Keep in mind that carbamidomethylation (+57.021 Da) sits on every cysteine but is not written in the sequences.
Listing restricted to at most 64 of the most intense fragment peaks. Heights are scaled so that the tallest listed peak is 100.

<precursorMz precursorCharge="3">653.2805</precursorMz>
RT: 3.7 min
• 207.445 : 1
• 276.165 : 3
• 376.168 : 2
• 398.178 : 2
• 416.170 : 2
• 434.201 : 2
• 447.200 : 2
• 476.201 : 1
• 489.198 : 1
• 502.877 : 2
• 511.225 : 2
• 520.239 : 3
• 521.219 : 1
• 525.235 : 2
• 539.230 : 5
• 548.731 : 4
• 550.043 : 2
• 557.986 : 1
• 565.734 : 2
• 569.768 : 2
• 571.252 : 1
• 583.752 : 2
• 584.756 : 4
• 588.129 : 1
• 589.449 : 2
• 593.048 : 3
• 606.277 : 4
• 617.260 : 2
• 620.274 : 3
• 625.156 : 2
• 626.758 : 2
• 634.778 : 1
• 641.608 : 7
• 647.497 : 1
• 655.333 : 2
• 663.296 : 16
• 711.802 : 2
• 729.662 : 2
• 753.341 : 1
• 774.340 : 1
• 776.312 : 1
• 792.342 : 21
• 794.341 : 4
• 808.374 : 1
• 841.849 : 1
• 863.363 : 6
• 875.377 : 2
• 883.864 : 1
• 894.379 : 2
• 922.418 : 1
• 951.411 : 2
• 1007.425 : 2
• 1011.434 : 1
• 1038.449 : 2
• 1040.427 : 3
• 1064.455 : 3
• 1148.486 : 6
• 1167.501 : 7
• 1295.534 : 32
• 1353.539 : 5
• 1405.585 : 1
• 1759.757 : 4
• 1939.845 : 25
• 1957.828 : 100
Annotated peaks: 276.165 (y2), 476.201 (b10++), 539.230 (b12-H2O++), 583.752 (b13++), 606.277 (y5), 663.296 (y6), 711.802 (y15++), 774.340 (y7-H2O), 792.342 (y7), 841.849 (b18++), 863.363 (y8), 883.864 (b19-NH3++), 894.379 (b9), 951.411 (b10), 1007.425 (y10), 1038.449 (b11), 1064.455 (y11), 1148.486 (b13-H2O), 1295.534 (b14), 1405.585 (y15-NH3), 1759.757 (y18), 1957.828 (prec)
Likeliest peptide: TPEAHAEGTGSGAEGSNETR
Certainty: 0.90
Also possible: none in contention
Mods: none
Chemical formula: C76H120N26O35
Calculated monoisotopic mass: 1956.8409 Da
Precursor error: -10.9 ppm
Matched intensity: 65%
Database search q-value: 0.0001
Protein match: RRM domain-containing protein (PDIGIT_LOCUS10049, A0A9W4UMH0)
Protein positions: 124-143
Taxon: Periconia digitata
Observed mass: 1956.820 Da
Residues whose order the peaks leave open: T1-P2, E3-H5, A6-T9, S16-E18, T19-R20

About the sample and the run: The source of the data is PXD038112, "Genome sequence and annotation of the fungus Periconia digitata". The sample was sourced from Periconia digitata. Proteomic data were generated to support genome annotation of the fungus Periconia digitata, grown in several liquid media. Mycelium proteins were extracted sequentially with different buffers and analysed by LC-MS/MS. Sample conditions: strain: Y3 (CNCM I-4278); material: mycelium. Protein cleavage by trypsin. Instrument = timsTOF Pro.